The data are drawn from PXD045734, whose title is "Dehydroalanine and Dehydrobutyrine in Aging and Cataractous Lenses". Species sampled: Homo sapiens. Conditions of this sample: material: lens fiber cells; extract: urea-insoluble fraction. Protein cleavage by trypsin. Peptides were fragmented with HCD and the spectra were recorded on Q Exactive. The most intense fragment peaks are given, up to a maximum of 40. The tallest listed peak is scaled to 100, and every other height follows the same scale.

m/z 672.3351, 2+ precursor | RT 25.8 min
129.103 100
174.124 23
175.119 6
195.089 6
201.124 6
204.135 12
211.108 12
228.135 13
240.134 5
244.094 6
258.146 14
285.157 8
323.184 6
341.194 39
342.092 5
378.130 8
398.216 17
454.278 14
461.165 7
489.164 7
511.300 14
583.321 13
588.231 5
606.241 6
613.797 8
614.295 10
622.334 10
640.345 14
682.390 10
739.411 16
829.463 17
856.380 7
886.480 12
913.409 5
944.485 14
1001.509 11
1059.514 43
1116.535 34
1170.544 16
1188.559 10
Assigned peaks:
y2: 204.14
y3: 398.22
y4: 511.30
y5: 640.35
y6: 739.41
y7: 886.48
y8: 1001.51
y9: 1116.54
b2: 228.14
y1-H2O: 129.10
y5-H2O: 622.33
y10-H2O(2+): 613.80
b2-NH3: 211.11
b5-NH3: 588.23
internal DDF: 378.13
y10-H2O(2+) 13C: 614.30
Suggested sequence: VQDDFVEIH[Carbamidomethyl]GK, unlikely, 35%; or VQDDFVE[Carbamidomethyl]IHGK, unlikely, 25%; or [Carbamidomethyl]-VQDDFVEIHGK, unlikely, 10%
The fragments leave the site open.
Neutral mass: 1342.656 Da